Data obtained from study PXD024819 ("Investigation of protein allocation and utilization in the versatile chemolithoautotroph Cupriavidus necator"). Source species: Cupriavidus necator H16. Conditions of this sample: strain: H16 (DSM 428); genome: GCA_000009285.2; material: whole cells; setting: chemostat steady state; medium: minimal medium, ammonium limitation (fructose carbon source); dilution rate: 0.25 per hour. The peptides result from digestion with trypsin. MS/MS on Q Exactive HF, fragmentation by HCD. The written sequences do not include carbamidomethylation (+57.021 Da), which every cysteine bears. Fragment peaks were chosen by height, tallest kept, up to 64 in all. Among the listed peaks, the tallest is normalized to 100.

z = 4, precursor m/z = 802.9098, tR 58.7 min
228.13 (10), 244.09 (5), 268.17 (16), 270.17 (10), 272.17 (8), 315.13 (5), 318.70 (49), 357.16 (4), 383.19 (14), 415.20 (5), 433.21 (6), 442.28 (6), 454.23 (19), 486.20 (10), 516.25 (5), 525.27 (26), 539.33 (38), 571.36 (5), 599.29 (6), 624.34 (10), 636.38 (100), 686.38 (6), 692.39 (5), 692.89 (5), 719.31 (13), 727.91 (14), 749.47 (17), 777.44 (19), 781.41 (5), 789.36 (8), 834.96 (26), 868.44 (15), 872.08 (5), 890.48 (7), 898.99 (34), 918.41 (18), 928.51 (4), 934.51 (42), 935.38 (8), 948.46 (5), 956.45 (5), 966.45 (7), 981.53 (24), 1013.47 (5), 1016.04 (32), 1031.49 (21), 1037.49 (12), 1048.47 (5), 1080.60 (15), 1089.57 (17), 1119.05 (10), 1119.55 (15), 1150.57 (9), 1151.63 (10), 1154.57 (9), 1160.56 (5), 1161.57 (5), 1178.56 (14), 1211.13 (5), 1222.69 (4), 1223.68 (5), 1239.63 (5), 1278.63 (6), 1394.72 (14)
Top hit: VVSM[+15.9949]PCVELFYAQDVAYRDTVLPPGLPR [firm, 99%]
Modified residues: oxidation on M4; Explained intensity: 65%; Cleavages seen: 16 of 27; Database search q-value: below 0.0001; From protein: Transketolase, chromosomal (cbbTC, P21725); Residues: 585-612; Residues the ladder does not order: V1-M4, P5-V7, Y17-V21, G25-L26, P27-R28
Assignments: y6 at 636.38; y6(2+) at 318.70; y17(2+) at 934.51; y5 at 539.33; y16(2+) at 898.99; y18(2+) at 1016.04; y15(2+) at 834.96; b9 at 1031.49; y14(2+) at 777.44; b8 at 918.41; y19(2+) at 1089.57; y7 at 749.47; b3-18 at 268.17; b10 at 1178.56; y13(2+) at 727.91; PCVE internal at 486.20; y5(2+) at 270.17; y2 at 272.17; b7 at 789.36; y16-17(2+) at 890.48; b4 at 433.21; y4 at 442.28; PCVEL internal at 599.29; b4-18 at 415.20; y12(2+) iso1 at 692.89; b9-18 at 1013.47; QD internal at 244.09; AQD internal at 315.13; b10-18 iso1 at 1161.57; b10-18 at 1160.56; y12(2+) at 692.39; PCV internal at 357.16